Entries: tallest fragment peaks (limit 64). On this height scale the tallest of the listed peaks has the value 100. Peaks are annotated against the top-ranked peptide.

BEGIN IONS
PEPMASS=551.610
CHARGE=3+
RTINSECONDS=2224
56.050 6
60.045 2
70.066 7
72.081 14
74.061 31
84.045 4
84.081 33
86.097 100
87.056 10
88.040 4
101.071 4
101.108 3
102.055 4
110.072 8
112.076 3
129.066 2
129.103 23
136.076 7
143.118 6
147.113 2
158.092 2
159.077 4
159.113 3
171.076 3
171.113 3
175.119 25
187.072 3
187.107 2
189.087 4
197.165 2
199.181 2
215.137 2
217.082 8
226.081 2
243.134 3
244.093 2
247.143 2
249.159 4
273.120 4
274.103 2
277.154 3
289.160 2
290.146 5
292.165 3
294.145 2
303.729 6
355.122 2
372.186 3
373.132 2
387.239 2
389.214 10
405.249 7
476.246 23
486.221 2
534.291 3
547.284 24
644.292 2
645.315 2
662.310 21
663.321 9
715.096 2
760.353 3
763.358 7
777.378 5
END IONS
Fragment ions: 60.045 is imm. S, 72.081 is imm. V, 74.061 is imm. T, 84.045 is imm. E-H2O, 84.081 is imm. K-NH3, 86.097 is imm. L/I, 87.056 is imm. N, 88.040 is imm. D, 101.108 is a1, 102.055 is imm. E, 136.076 is imm. Y, 158.092 is y1-NH3, 159.077 is internal AS, 159.113 is internal SV-CO, 175.119 is y1, 187.072 is internal DA, 187.107 is internal SV, 189.087 is internal TD-CO, 215.137 is internal LT, 217.082 is internal TD, 226.081 is internal EN-H2O, 243.134 is internal IE, 244.093 is internal EN, 249.159 is internal YI-CO, 273.120 is y2-NH3, 274.103 is internal DAS, 277.154 is internal YI, 290.146 is y2, 292.165 is b2, 355.122 is internal EEN-H2O, 372.186 is y3-NH3, 373.132 is internal EEN, 387.239 is b3-H2O, 389.214 is y3, 405.249 is b3, 476.246 is y4, 486.221 is internal IEEN, 534.291 is b4, 547.284 is y5, 662.310 is y6, 760.353 is b6-NH3, 763.358 is y7, 777.378 is b6
Hits: {"KYIEENLTDASVDR": "99%"}
Chemical formula: C70H113N19O27
Theoretical neutral mass: 1651.8053 Da

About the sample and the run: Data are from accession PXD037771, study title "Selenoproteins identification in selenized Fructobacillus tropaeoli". The sample was taken from Fructobacillus tropaeoli. Proteolytic enzyme: trypsin. Instrument and fragmentation method: Q Exactive HF, HCD.